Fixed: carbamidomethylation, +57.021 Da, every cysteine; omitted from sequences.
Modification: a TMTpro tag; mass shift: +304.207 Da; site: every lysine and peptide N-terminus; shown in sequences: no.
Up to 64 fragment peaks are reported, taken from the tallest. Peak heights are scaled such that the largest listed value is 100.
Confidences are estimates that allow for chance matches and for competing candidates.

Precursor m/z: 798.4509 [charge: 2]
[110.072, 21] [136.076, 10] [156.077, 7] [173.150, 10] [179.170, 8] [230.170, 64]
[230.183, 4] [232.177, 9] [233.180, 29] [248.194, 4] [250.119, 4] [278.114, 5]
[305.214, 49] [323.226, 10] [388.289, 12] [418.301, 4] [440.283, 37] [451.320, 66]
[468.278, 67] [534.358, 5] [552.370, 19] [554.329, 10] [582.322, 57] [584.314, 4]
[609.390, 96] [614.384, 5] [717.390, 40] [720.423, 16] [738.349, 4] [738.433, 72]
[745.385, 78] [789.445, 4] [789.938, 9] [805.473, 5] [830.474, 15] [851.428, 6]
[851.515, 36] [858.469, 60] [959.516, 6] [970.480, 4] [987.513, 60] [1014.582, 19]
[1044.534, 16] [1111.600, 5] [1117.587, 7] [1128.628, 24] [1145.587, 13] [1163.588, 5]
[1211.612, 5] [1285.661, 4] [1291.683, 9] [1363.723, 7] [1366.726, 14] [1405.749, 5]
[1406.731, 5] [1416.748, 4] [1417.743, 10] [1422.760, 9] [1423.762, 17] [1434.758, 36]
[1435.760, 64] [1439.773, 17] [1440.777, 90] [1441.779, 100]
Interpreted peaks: imm(Y) = 136.076 | int(NY-CO) = 250.119 | int(NY) = 278.114 | tag ion = 305.214 | a1 = 440.283 | y1 = 451.320 | b1 = 468.278 | y2-H2O = 534.358 | y2 = 552.370 | a2 = 554.329 | b2 = 582.322 | y3 = 609.390 | a3 = 717.390 | y4-H2O = 720.423 | y4 = 738.433 | b3 = 745.385 | precursor-H2O(2+) = 789.445 | precursor-NH3(2+) = 789.938 | a4 = 830.474 | y5 = 851.515 | b4 = 858.469 | a5 = 959.516 | b5-NH3 = 970.480 | b5 = 987.513 | y6 = 1014.582 | b6 = 1044.534 | y7-NH3 = 1111.600 | a7 = 1117.587 | y7 = 1128.628 | b7 = 1145.587
Call: YNYIEGTK
Confidence: high, 99%
Modified residues: only the fixed ones | Mass error: +1.3 ppm | Matched intensity: 60% | Bond coverage: 7 of 7 | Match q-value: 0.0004 | From protein: Cytosolic non-specific dipeptidase (CNDP2, Q96KP4) | Location: 454-461 | Stretches of unproven order: none

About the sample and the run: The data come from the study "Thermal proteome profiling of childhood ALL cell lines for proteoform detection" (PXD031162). Sampled organism(s): Homo sapiens. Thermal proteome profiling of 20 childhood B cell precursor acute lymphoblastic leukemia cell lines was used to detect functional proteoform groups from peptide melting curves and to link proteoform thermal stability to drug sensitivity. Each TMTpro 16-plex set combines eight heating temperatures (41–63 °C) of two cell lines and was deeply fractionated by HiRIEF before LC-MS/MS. Sample conditions: material: cells; health: childhood B cell precursor acute lymphoblastic leukemia; extract: soluble protein after heat treatment; fraction: 55. Proteins were subjected to digestion with trypsin. The instrument in this experiment was Q Exactive HF; ions were fragmented by HCD.